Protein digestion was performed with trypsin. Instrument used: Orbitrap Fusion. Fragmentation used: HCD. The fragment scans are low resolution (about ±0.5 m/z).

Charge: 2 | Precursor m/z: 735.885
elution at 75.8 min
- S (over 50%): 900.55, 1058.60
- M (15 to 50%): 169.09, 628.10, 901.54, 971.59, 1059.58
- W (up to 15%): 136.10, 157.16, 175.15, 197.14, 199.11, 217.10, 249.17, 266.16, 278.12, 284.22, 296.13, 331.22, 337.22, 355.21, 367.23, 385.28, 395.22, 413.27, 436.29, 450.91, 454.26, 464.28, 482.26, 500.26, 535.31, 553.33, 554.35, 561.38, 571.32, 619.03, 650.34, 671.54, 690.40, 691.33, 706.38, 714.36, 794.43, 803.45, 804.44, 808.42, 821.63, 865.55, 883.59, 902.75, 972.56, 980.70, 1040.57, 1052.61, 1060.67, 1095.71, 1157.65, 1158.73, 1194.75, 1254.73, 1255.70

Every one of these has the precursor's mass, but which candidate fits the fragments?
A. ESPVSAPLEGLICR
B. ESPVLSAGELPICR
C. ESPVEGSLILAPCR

A; ESPVSAPLEGLICR.

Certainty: very strong, 99%
Peak assignments:
| m/z | ion |
|---|---|
| 900.55 | y8 |
| 1058.60 | y10 |
| 901.54 | y8 isotope |
| 1059.58 | y10 isotope |
| 628.10 | y12++ |
| 971.59 | y9 |
| 972.56 | y9 isotope |
| 296.13 | b3-H2O |
| 561.38 | y5 |
| 450.91 | y8++ |
| 1157.65 | y11 |
| 553.33 | b6-H2O |
| 395.22 | b4-H2O |
| 1254.73 | y12 |
| 278.12 | y2 |
| 482.26 | b5-H2O |
| 1158.73 | y11 isotope |
| 199.11 | b2-H2O |
| 690.40 | y6 |
| 1255.70 | y12 isotope |
| 571.32 | b6 |
| 413.27 | b4 |
| 175.15 | y1 |
| 385.28 | a4 |
| 217.10 | b2 |
| 803.45 | y7 |
| 157.16 | y1-H2O |
| 500.26 | b5 |
| 883.59 | y8-NH3 |
| 1052.61 | a11 |
| 554.35 | b6-H2O isotope |
| 1040.57 | y10-H2O |
| 691.33 | y6 isotope |
| 650.34 | b7-H2O |